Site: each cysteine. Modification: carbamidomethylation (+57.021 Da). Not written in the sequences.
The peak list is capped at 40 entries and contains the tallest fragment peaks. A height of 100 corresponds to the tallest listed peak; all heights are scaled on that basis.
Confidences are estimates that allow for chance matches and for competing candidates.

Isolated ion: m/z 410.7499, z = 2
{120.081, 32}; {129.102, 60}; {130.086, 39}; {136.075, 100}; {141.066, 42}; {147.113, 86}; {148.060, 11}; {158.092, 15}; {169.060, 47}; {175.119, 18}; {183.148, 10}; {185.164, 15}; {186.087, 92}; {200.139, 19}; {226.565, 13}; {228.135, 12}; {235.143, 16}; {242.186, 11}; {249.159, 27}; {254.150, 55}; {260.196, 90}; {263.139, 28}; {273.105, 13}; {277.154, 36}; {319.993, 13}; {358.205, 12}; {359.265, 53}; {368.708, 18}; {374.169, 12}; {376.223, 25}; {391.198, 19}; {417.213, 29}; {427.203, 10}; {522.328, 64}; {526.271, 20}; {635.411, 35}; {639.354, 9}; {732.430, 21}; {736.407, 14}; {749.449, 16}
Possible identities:
#1 ANIYVLK (99%)
Modified residues: none
Theoretical neutral mass: 819.4854 Da
Error: -0.2 ppm
Protein: Elongation factor Tu (tuf, A0ABX5QRM1)
Protein's organism: Fervidobacterium changbaicum
Residues the ladder does not order: none
What each peak is:
{120.081, 32} = n/a; {129.102, 60} = y1-18; {130.086, 39} = y1-17; {136.075, 100} = immonium Y; {141.066, 42} = n/a; {147.113, 86} = y1; {148.060, 11} = n/a; {158.092, 15} = a2; {169.060, 47} = b2-17; {175.119, 18} = n/a; {183.148, 10} = n/a; {185.164, 15} = n/a; {186.087, 92} = b2; {200.139, 19} = internal NI-28; {226.565, 13} = n/a; {228.135, 12} = internal NI; {235.143, 16} = internal YV-28; {242.186, 11} = y2-18; {249.159, 27} = n/a; {254.150, 55} = n/a; {260.196, 90} = y2; {263.139, 28} = internal YV; {273.105, 13} = n/a; {277.154, 36} = n/a; {319.993, 13} = n/a; {358.205, 12} = n/a; {359.265, 53} = y3; {368.708, 18} = n/a; {374.169, 12} = n/a; {376.223, 25} = internal IYV; {391.198, 19} = internal NIY; {417.213, 29} = n/a; {427.203, 10} = n/a; {522.328, 64} = y4; {526.271, 20} = n/a; {635.411, 35} = y5; {639.354, 9} = n/a; {732.430, 21} = y6-17; {736.407, 14} = n/a; {749.449, 16} = y6
Probable second peptide in the scan: YITDPLVHDR (3+), giving y1 175.119, b2 277.154, y3 427.203, y4 526.271, y5 639.354, y6 736.407

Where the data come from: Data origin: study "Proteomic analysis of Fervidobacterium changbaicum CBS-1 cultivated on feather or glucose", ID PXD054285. Material from Fervidobacterium changbaicum was analysed. Conditions of this sample: strain: CBS-1; genome: CP026721. Digestion: trypsin. MS used: Orbitrap Exploris 480.